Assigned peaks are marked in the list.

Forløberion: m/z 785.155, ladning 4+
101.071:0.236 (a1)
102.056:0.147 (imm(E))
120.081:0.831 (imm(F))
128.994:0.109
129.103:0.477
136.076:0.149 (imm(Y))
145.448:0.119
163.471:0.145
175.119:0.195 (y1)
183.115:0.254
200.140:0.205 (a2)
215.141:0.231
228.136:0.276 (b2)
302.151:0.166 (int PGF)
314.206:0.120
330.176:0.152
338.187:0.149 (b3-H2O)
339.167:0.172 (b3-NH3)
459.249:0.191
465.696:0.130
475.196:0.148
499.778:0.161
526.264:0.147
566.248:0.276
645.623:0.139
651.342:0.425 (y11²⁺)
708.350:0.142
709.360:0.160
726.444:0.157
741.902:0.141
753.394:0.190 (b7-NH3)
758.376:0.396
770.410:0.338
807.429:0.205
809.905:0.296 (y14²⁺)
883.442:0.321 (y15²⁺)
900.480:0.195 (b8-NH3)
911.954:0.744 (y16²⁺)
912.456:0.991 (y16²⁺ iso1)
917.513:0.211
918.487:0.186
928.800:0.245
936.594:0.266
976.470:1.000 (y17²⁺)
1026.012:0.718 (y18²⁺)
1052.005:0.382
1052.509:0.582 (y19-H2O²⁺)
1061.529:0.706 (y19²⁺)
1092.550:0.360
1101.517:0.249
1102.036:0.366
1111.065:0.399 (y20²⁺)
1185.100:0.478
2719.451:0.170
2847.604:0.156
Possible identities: {"QVQPGFLFVAVEGFTTDGHRYVEQAVSR": "90%"}
Monoisotopic mass: 3136.5730 Da; Intensity explained: 55%; Cleavages seen: 10 of 27; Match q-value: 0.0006; Source protein: UDP-N-acetylmuramoyl-L-alanyl-D-glutamate--2,6-diaminopimelate ligase (murE, A0A1M6CC27); Location: 31-58; Measured neutral mass: 3136.591 Da; Residues whose order the peaks leave open: Q1-V2, Q3-F8, T15-D17, G18-S27

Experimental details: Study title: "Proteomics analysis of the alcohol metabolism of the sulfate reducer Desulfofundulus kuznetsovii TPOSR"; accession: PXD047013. Taxonomy: Desulfofundulus sp. TPOSR. The sample: strain: TPOSR (DSM 110707); genome: GCF_011393055.1; material: cells; treatment: lactate (20 mM) as electron donor; time: mid-exponential phase. The digestion used trypsin. Setup: Orbitrap Exploris 480, HCD.